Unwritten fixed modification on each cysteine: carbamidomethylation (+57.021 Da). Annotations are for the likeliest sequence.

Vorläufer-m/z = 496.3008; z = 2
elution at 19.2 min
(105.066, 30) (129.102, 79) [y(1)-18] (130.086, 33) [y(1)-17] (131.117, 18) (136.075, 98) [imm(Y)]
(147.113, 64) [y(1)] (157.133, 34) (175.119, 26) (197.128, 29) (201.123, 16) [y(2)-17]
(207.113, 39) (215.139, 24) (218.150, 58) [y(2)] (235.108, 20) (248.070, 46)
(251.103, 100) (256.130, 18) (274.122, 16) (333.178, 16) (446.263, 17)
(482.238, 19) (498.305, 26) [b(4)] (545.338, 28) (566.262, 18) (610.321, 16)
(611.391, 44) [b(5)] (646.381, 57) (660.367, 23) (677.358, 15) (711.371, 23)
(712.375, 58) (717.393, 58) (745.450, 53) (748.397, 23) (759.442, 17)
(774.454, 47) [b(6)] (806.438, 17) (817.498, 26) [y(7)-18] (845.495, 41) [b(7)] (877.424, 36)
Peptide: RLVELYAK (95%)
PTMs: none
Explained intensity: 37%

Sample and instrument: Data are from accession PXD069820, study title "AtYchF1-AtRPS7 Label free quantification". Sample organism: Arabidopsis thaliana. Conditions of this sample: material: whole seedlings; time: 11 days old. The peptides come from proteins digested with trypsin. MS2 spectra: HCD, acquired on Orbitrap Fusion Lumos.